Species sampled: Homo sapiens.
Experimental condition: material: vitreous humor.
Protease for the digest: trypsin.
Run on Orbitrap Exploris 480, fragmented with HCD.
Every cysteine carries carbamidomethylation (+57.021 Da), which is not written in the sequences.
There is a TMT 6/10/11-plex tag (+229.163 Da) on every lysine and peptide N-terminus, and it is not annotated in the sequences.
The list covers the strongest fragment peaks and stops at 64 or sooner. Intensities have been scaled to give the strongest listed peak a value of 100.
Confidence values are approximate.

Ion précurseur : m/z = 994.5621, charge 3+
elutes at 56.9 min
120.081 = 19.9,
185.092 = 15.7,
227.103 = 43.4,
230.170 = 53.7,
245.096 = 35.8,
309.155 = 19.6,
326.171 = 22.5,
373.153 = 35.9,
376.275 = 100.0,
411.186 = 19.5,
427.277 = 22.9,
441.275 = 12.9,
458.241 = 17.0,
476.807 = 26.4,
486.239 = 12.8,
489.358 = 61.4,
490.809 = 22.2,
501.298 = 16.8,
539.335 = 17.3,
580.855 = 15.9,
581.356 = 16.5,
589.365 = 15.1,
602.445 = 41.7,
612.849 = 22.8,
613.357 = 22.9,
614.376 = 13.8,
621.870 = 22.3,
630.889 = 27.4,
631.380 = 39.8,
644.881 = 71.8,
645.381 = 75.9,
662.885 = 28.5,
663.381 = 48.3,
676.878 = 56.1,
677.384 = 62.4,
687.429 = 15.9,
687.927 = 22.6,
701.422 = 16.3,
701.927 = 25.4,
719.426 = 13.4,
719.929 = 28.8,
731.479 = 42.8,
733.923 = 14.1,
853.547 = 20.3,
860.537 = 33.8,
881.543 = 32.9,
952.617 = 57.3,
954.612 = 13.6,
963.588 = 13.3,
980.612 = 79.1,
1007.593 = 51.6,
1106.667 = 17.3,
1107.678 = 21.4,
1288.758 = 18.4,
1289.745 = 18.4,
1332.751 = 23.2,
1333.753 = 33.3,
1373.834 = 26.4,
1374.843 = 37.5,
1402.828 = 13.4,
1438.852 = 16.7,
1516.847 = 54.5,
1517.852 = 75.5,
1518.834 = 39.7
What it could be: {"DRIPGIVPM[Oxidation]QIPSPEVFEELIK": 0.99}
Modifications: oxidation on M9; Molecular formula: C131[13C]8H227N29[15N]2O38S; Backbone bonds with an ion: 16 of 21; Source protein: Retinol-binding protein 3 (RBP3, P10745); Position in protein: 1009-1030
Peak assignments:
ion	m/z
y1	376.275
b7	980.612
y11 iso1	1517.852
b10²⁺ iso1	677.384
y2	489.358
a7	952.617
b10²⁺	676.878
y11	1516.847
cleaved tag	230.170
y6	1007.593
y4	731.479
y3	602.445
int PM[Oxidation]Q	373.153
y5	860.537
y9 iso1	1333.753
b6	881.543
y9	1332.751
b9²⁺ iso1	613.357
b9²⁺	612.849
int PEV	326.171
b7²⁺	490.809
y7 iso1	1107.678
a6	853.547
immonium F	120.081
int PSPE	411.186
b10-CH4SO	1288.758
y7	1106.667
b8²⁺	539.335
b2	501.298
b3	614.376
b7-NH3	963.588
b6²⁺	441.275
int PM[Oxidation]QI	486.239